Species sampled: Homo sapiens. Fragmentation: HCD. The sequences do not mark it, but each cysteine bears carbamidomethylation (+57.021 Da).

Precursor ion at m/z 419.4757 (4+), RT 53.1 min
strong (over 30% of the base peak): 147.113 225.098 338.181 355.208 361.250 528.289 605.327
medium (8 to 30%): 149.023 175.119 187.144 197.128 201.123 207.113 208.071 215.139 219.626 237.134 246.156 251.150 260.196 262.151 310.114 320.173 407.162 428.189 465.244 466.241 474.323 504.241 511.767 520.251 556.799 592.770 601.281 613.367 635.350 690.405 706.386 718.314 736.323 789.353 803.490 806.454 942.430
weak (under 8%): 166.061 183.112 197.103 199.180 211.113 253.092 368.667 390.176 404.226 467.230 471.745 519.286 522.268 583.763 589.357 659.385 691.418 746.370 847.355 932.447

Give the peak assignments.
ion	m/z
y1	147.113
y2	260.196
y4	474.323
y5	589.357
y6	690.405
y7	803.490
y9^2+	528.289
y10^2+	556.799
y11^2+	605.327
b2	225.098
b3	338.181
b4	466.241
b11^2+	601.281
y9-H2O^2+	519.286
b3-H2O	320.173
b7-NH3	718.314
b8-NH3^2+	428.189
b11-NH3^2+	592.770
a2	197.103
int(LT-CO)	187.144
int(LT-H2O)	197.128
int(LT)	215.139
int(HL)	251.150
int(DH)	253.092
int(GDH)	310.114
int(PGDHL)	520.251

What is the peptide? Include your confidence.
SHLQPGDHLTDITLK
Match probability: 99%

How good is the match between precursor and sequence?
Calc. m/z 419.4757, error 0.0 ppm.